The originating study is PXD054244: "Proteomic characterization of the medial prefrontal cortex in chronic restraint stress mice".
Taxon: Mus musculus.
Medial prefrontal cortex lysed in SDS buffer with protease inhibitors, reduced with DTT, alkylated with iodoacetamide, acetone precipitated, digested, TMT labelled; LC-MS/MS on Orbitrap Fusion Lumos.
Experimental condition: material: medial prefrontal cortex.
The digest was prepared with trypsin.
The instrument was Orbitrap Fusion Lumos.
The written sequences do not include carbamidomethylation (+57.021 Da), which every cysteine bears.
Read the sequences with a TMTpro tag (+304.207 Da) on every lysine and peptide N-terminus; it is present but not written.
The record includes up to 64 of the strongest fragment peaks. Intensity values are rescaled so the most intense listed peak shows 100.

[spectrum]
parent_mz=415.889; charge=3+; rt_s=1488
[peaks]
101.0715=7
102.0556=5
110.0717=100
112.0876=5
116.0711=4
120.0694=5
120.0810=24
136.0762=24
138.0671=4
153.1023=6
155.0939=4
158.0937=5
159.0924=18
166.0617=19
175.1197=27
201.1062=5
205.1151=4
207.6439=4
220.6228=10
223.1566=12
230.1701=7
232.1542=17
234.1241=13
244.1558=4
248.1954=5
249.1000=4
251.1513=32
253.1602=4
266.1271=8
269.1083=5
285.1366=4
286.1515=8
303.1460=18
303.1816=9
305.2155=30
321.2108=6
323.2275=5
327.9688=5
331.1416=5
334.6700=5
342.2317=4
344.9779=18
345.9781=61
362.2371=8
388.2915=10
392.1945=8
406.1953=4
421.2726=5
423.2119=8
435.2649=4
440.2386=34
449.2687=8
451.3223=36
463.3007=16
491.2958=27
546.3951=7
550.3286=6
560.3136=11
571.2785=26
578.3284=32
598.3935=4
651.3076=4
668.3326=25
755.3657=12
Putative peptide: WSPMHQR
Probability: 99%
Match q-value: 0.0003; Source protein: Neurobeachin (Nbea, Q9EPN1); Precursor neutral mass: 1244.645 Da; Stretches of unproven order: none
Explained peaks: y1 = 175.1197 | y2 = 303.1816 | y3 = 440.2386 | y3^2 = 220.6228 | y4 = 571.2785 | y5 = 668.3326 | y5^2 = 334.6700 | y6 = 755.3657 | b1 = 491.2958 | b2 = 578.3284 | y1-NH3 = 158.0937 | y2-NH3 = 286.1515 | y3-NH3 = 423.2119 | y5-NH3 = 651.3076 | b2-H2O = 560.3136 | a1 = 463.3007 | a2 = 550.3286 | int. HQ = 266.1271 | int. MH = 269.1083 | immonium Q = 101.0715 | immonium H = 110.0717 | immonium R-NH3 = 112.0876 | immonium W = 159.0924 | intact tag = 305.2155